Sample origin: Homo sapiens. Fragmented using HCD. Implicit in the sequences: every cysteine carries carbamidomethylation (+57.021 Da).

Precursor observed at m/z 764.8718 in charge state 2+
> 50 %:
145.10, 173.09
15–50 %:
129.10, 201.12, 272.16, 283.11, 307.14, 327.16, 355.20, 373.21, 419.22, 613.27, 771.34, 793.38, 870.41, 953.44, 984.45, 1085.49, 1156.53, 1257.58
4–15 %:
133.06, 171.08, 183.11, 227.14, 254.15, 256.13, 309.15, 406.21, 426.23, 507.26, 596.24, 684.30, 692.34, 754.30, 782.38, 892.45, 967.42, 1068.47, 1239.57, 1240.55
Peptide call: TAVTATNVSAHGSQAN
Est. probability: 0.99
Error: +0.8 ppm
Protein's organism: Homo sapiens
Marked peaks: b2 (173.09), a2 (145.10), y6 (613.27), y11 (1085.49), y8 (771.34), y13 (1257.58), b3 (272.16), y10 (984.45), y12 (1156.53), y9 (870.41), int. VT (201.12), b4 (373.21), b4-H2O (355.20), y7 (684.30), y13-NH3 (1240.55), b3-H2O (254.15), y6-NH3 (596.24), y11-NH3 (1068.47), int. VT-H2O (183.11), y13-H2O (1239.57), y1 (133.06), y10-NH3 (967.42), b5-H2O (426.23)
Probably co-isolated: ESTGNM[Oxidation]VTGQTVCK/2 at m/z 764.34, with y2 (307.14), y3 (406.21), y4 (507.26), y6 (692.34), y7 (793.38), y8 (892.45)